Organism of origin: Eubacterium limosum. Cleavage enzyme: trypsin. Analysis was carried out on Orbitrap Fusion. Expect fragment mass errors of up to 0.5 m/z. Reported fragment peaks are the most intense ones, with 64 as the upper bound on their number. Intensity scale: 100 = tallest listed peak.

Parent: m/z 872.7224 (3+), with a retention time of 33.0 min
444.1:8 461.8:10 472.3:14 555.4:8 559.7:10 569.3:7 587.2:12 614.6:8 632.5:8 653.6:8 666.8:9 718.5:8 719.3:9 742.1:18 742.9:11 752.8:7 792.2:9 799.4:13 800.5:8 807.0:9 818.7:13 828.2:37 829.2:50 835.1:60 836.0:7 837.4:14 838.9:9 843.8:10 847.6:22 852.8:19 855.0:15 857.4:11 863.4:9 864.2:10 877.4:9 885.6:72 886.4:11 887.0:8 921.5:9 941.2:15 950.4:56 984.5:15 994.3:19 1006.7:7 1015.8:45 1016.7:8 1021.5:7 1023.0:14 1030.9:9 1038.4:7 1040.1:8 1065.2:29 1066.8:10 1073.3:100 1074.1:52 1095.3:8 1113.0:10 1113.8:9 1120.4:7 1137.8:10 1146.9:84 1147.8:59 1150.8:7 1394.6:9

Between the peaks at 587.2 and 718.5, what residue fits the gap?
The residue mass of methionine (M) is 131.0, which matches the gap of 131.3.

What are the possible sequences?
1. GGPIFDMEDGDMEIGMGIHGEPGVR (very high)

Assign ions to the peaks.
y9 921.5, y11²⁺ 555.4, y14²⁺ 742.1, y15²⁺ 799.4, y16²⁺ 828.2, y17²⁺ 885.6, y18²⁺ 950.4, y19²⁺ 1015.8, y20²⁺ 1073.3, y21²⁺ 1146.9, y23³⁺ 835.1, b5 472.3, b6 587.2, b7 718.5, b13 1394.6, b20²⁺ 1030.9, b21²⁺ 1095.3, b6-H2O 569.3, b20-H2O²⁺ 1021.5

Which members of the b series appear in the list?
b5, b6, b7, b13, b20 and b21.

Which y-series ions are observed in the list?
y9, y11, y14, y15, y16, y17, y18, y19, y20, y21 and y23.

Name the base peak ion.
The ion observed at m/z 1073.3 is y20²⁺. It represents the last 20 residues (DMEDGDMEIGMGIHGEPGVR), charge 2+.